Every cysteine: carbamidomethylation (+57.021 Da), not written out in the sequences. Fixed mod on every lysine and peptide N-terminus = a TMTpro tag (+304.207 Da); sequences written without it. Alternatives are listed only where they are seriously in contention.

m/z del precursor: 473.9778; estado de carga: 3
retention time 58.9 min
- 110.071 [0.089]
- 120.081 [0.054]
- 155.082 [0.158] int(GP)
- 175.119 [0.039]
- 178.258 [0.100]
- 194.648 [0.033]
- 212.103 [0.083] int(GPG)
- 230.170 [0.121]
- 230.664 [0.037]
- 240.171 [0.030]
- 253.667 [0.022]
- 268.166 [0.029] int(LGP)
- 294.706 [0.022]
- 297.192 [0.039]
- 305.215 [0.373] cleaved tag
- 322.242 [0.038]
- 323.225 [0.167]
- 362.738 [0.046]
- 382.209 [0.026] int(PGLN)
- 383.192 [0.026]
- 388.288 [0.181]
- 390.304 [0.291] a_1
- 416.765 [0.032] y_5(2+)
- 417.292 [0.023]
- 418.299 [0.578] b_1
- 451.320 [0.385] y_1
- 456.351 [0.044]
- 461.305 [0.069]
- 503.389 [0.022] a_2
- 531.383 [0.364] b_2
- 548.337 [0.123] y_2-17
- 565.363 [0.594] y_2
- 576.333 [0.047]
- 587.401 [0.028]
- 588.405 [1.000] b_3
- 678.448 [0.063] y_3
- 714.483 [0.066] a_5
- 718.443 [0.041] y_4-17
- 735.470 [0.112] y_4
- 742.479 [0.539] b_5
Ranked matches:
- ILGPGLNK, near certain
Elemental formula: C53[13C]14H116N12[15N]4O16 | Calculated mass: 1418.9106 Da | Precursor mass error: +0.7 ppm | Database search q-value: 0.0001 | Protein's organism: Mus musculus

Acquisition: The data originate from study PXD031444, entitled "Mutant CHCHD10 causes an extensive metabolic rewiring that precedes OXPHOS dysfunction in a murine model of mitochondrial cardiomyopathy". The sample under study is from Mus musculus. Sample conditions: material: heart. The sample was digested using trypsin. Instrument: Orbitrap Fusion Lumos (fragmentation by HCD).